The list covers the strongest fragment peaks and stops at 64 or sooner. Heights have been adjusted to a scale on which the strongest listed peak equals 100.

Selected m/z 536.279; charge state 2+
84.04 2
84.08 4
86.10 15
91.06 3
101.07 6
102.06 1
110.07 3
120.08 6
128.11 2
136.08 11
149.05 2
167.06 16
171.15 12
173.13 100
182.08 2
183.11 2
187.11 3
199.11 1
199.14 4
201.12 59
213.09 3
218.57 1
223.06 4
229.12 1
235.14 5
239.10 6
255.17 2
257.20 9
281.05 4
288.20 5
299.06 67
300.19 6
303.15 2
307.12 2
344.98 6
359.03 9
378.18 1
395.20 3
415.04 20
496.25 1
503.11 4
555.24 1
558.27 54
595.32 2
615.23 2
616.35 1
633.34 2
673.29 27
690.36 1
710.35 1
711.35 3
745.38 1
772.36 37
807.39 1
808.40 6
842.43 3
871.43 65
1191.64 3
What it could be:
#1 TVVVDYRGY - 0.99
Molecular formula: C49H74N12O15
Monoisotopic mass: 1070.5397 Da
Explained intensity: 61%
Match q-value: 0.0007
Taxon: Homo sapiens
What each peak is: 182.08 y1, 395.20 y3, 558.27 y4, 673.29 y5, 772.36 y6, 871.43 y7, 201.12 b2, 300.19 b3, 378.18 y3-NH3, 183.11 b2-H2O, 173.13 a2, 171.15 VV-CO internal, 199.14 VV internal, 136.08 imm(Y)

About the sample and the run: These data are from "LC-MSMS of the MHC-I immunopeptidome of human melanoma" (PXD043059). This sample is of Homo sapiens origin. Sample conditions: extract: MHC class I immunoprecipitated peptides. The peptides were measured without protease digestion. MS instrument: orbitrap.